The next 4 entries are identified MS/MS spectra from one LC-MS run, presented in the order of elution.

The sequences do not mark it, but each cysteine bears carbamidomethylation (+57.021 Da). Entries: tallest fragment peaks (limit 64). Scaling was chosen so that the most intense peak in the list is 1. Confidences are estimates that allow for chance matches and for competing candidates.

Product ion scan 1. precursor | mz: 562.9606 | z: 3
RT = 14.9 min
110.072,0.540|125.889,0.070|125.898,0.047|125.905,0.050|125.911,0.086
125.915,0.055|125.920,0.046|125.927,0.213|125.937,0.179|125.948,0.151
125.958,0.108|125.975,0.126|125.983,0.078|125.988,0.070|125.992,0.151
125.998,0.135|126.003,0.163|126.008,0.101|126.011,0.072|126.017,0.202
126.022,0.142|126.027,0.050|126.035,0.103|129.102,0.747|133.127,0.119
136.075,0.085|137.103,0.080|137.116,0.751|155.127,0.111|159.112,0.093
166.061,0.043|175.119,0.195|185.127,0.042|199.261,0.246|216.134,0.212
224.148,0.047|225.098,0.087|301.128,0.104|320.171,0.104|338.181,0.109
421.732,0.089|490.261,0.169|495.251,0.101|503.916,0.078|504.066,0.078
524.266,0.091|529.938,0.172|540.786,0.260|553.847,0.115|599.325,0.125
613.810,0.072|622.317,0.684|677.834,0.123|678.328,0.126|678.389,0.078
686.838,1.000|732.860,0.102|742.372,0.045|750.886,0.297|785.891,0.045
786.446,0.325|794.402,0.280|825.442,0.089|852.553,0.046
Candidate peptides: {"VSKEYTHSRPQAQR": "99%"}
From protein: Tumor necrosis factor alpha-induced protein 8-like protein 2 (TNFAIP8L2, Q6P589)
Organism: Homo sapiens
What each peak is: 110.07 [immonium H], 136.08 [immonium Y], 159.11 [a2], 175.12 [y1], 216.13 [SK internal], 225.10 [HS internal], 421.73 [y7++], 490.26 [y8++], 529.94 [y13+++], 540.79 [y9++], 599.33 [y5], 613.81 [y10-NH3++], 622.32 [y10++], 677.83 [y11-H2O++], 678.33 [y11-NH3++], 686.84 [y11++], 742.37 [y12-NH3++], 750.89 [y12++], 785.89 [y13-NH3++], 794.40 [y13++]

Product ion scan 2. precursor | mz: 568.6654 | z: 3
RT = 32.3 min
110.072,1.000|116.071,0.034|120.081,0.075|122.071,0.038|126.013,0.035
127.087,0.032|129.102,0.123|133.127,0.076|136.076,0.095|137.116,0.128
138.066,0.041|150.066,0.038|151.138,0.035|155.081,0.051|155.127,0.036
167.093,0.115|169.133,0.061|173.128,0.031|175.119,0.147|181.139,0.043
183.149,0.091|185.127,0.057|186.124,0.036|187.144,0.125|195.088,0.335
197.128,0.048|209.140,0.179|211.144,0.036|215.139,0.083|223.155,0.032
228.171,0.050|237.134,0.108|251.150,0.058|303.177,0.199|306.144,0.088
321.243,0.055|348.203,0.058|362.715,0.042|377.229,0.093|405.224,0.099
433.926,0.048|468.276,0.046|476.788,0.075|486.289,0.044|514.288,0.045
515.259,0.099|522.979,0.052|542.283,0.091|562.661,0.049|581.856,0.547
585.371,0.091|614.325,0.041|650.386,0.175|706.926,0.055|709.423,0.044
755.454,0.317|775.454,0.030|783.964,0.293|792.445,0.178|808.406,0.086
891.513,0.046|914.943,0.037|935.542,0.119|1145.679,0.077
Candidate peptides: {"HGPLHPIPNRPVLTR": "99%"}
From protein: PR domain zinc finger protein 10 (PRDM10, Q9NQV6)
Organism: Homo sapiens
What each peak is: 110.07 [immonium H], 127.09 [GP-CO internal], 155.08 [GP internal], 167.09 [a2], 169.13 [PV-CO internal], 175.12 [y1], 183.15 [PL-CO internal], 186.12 [y3-H2O++], 187.14 [LT-CO internal], 195.09 [b2], 197.13 [PV internal], 211.14 [PL internal], 215.14 [LT internal], 223.16 [LH-CO internal], 251.15 [LH internal], 348.20 [PLH internal], 377.23 [a4], 405.22 [b4], 468.28 [y8-NH3++], 476.79 [y8++], 514.29 [a5], 522.98 [y14+++], 542.28 [b5], 562.66 [prec-H2O+++], 581.86 [y10++], 585.37 [y5], 650.39 [y11++], 706.93 [y12++], 755.45 [y13++], 775.45 [y14-NH3++], 783.96 [y14++], 935.54 [y8-NH3], 1145.68 [y10-NH3]

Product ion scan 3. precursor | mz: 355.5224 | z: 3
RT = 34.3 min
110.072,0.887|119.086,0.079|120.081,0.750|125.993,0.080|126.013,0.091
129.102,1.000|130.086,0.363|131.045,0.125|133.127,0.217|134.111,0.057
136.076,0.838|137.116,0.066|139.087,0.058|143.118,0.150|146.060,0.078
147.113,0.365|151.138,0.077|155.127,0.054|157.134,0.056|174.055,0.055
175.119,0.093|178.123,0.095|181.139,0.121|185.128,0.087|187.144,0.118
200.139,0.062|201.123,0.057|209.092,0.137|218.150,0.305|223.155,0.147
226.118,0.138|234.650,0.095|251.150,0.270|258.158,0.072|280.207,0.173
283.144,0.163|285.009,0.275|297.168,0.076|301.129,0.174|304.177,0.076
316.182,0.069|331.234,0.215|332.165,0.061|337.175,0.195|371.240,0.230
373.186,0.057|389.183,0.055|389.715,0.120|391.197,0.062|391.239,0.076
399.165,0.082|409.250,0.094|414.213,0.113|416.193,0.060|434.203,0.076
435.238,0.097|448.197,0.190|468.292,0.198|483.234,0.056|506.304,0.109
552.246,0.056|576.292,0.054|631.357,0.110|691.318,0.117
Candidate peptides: {"[Carbamyl]-DKFYHLAK": "99%"}
From protein: pre-rRNA 2'-O-ribose RNA methyltransferase FTSJ3 (FTSJ3, Q8IY81)
Organism: Homo sapiens
What each peak is: 110.07 [immonium H], 120.08 [immonium F], 129.10 [y1-H2O], 130.09 [y1-NH3], 131.05 [a1], 136.08 [immonium Y], 147.11 [y1], 157.13 [LA-CO internal], 185.13 [LA internal], 200.14 [y2-H2O], 201.12 [y2-NH3], 209.09 [b3-NH3++], 218.15 [y2], 223.16 [HL-CO internal], 234.65 [y4++], 251.15 [HL internal], 301.13 [YH internal], 316.18 [y5++], 331.23 [y3], 389.72 [y6++], 414.21 [YHL internal], 416.19 [b3-H2O], 434.20 [b3], 448.20 [FYH internal], 468.29 [y4], 576.29 [KFYH internal], 631.36 [y5]

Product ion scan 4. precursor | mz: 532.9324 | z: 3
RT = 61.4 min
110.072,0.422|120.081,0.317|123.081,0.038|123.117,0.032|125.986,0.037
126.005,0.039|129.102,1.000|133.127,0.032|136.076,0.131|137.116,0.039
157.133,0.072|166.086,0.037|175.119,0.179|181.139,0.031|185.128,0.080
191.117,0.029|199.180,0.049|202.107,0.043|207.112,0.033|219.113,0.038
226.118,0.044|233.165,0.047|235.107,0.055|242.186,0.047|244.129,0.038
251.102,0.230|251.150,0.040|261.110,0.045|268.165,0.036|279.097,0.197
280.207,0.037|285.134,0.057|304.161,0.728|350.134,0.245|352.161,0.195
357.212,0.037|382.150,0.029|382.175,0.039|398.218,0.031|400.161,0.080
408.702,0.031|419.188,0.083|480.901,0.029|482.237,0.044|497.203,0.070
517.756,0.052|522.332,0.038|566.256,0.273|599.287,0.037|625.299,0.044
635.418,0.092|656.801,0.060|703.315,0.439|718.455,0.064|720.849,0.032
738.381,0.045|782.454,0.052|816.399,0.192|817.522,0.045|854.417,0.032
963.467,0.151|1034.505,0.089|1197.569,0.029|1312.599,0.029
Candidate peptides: {"[Carbamyl]-LKDYAFIHFDER": "99%"}
From protein: Heterogeneous nuclear ribonucleoprotein Q (SYNCRIP, O60506)
Organism: Homo sapiens
What each peak is: 110.07 [immonium H], 120.08 [immonium F], 129.10 [a1], 136.08 [immonium Y], 175.12 [y1], 191.12 [AF-CO internal], 207.11 [YA-CO internal], 219.11 [AF internal], 235.11 [YA internal], 244.13 [KD internal], 251.10 [DY-CO internal], 251.15 [IH internal], 268.17 [b2-NH3], 279.10 [DY internal], 285.13 [HF internal], 304.16 [y2], 350.13 [DYA internal], 352.16 [y5++], 382.18 [YAF internal], 398.22 [FIH internal], 400.16 [HFD internal], 408.70 [y6++], 419.19 [y3], 480.90 [y11+++], 482.24 [y7++], 497.20 [DYAF internal], 517.76 [y8++], 566.26 [y4], 599.29 [y9++], 656.80 [y10++], 703.32 [y5], 720.85 [y11++], 816.40 [y6], 963.47 [y7], 1034.51 [y8], 1197.57 [y9], 1312.60 [y10]

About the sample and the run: The analysed material came from Homo sapiens. Sample details: strain: DG75; material: Burkitt lymphoma cells; extract: phosphotyrosine enrichment; method: Q Exactive LC-MS/MS. Enzyme: trypsin. Fragment ions were generated by HCD.